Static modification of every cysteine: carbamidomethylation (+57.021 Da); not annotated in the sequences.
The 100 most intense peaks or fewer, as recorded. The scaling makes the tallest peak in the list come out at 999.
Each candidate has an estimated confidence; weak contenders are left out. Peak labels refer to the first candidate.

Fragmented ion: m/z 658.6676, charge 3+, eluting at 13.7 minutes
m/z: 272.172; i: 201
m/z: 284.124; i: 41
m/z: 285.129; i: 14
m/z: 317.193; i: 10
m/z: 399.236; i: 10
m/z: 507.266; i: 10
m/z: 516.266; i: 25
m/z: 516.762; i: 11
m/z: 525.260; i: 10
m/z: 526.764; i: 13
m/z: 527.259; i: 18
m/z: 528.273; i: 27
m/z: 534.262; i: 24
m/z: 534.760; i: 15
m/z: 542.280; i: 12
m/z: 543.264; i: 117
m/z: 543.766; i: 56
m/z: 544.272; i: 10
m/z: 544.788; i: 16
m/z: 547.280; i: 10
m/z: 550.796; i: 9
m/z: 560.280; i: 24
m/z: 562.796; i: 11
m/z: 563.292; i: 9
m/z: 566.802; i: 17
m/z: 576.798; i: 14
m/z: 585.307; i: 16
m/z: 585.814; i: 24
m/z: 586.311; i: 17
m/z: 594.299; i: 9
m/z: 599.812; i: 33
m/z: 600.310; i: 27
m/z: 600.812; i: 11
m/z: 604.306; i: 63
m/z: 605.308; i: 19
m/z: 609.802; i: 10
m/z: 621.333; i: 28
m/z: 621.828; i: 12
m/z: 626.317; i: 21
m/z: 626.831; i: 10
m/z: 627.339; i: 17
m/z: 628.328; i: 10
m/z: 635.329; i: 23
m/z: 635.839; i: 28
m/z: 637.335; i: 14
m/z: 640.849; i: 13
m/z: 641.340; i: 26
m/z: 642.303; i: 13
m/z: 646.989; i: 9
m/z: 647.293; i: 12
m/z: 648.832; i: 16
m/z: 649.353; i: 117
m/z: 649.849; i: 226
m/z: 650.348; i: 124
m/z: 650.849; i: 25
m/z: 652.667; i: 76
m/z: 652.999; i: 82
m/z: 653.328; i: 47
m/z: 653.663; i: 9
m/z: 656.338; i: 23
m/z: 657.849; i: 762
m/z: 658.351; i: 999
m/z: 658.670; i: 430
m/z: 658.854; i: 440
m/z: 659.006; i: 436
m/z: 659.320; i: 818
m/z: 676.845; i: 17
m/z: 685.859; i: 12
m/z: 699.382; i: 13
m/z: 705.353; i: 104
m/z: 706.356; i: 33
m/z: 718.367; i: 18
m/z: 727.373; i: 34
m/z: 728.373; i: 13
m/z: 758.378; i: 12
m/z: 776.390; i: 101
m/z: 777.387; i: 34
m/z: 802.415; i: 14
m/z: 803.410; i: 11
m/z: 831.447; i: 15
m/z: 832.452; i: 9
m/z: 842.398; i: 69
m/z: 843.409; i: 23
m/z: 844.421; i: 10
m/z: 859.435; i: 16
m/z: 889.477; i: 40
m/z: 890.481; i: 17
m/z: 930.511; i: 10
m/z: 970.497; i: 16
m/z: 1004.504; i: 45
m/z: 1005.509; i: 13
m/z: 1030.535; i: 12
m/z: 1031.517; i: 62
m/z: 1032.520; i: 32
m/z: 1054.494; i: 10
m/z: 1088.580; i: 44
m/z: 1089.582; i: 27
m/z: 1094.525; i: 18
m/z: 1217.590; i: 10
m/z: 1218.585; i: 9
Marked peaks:
317.193: y3
547.280: y5
604.306: y6
705.353: y7
776.390: y8
889.477: y9
1004.504: y10
566.802: y11++
399.236: b3
528.273: b4
656.338: b5
727.373: b6
842.398: b7
970.497: b8
543.264: b9++
599.812: b10++
635.329: b11++
685.859: b12++
758.378: y8-H2O
534.262: b9-H2O++
626.317: b11-H2O++
676.845: b12-H2O++
699.382: a6
652.667: parent-H2O+++
658.670: parent+++
534.760: b9-H2O++ 13C
543.766: b9++ 13C
544.272: b9++ 13C2
600.310: b10++ 13C
600.812: b10++ 13C2
605.308: y6 13C
652.999: parent-H2O+++ 13C
653.328: parent-H2O+++ 13C2
653.663: parent-H2O+++ 13C3
659.006: parent+++ 13C
706.356: y7 13C
728.373: b6 13C
777.387: y8 13C
890.481: y9 13C
1005.509: y10 13C
Best hit: RELEQADKDLATGTEAAR
Match confidence: near certain, 99%
Mods: none | Intensity explained: 32% | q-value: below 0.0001 | Protein: Uncharacterized protein (MXAN_4101, Q1D4Z4) | Observed mass: 1972.981 Da | Order not shown by the fragments: R1-L3, T14-E15, A16-R18

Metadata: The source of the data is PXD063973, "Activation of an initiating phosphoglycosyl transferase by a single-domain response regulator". The sample derives from Myxococcus xanthus DK 1622. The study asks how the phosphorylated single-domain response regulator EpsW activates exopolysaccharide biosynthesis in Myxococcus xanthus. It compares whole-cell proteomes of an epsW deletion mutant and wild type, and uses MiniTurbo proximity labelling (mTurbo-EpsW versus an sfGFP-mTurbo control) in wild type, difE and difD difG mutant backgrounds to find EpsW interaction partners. Sample details: strain: DK1622 background; material: cells. Digestion: trypsin. The mass spectrometer used was Orbitrap Exploris 480, with HCD as the fragmentation method.